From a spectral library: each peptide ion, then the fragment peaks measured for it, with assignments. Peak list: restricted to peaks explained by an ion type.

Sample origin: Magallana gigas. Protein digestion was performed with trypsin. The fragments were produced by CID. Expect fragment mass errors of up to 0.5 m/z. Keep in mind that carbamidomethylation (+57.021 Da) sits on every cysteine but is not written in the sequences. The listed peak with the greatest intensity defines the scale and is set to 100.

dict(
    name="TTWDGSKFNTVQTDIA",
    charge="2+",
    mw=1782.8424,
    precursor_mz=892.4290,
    productMz=[529.21, 547.22, 548.26, 630.28, 776.36, 777.50, 782.57, 791.48, 839.09, 848.05, 883.16, 923.33, 924.41, 1037.42, 1038.36, 1138.42, 1139.40, 1237.50, 1238.50, 1262.65, 1280.66, 1365.52, 1366.60],
    intensity=[6.6, 15.5, 4.7, 4.2, 8.7, 4.3, 31.4, 100.0, 77.3, 55.0, 12.6, 6.6, 4.4, 10.5, 4.5, 13.0, 4.6, 39.7, 18.8, 4.2, 5.4, 10.7, 8.4],
    assignment=["y5-H2O", "y5", "y5 M+1", "b6-H2O", "b7", "b7 M+1", "y14-H2O++ or b14-H2O++", "y14++ or b14++", "b15-H2O++", "b15++", "precursor-H2O++", "b8", "b8 M+1", "b9", "b9 M+1", "b10", "b10 M+1", "b11", "b11 M+1", "y12-H2O", "y12", "b12", "b12 M+1"]
)
Probability correct: 0.99

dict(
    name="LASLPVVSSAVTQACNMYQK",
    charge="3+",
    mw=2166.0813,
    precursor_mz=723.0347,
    productMz=[385.37, 438.36, 569.37, 572.57, 744.61, 793.98, 843.43, 844.34, 865.75, 892.19, 947.16, 948.67, 1027.60],
    intensity=[30.5, 19.2, 15.5, 16.6, 28.3, 16.4, 33.2, 16.5, 58.1, 100.0, 30.7, 16.6, 17.9],
    assignment=["b4", "y3", "y4", "y9++", "y13++", "y14++", "y6", "y6 M+1", "b17++", "y16++", "b18++", "y17++", "y19++"]
)
Probability correct: 0.99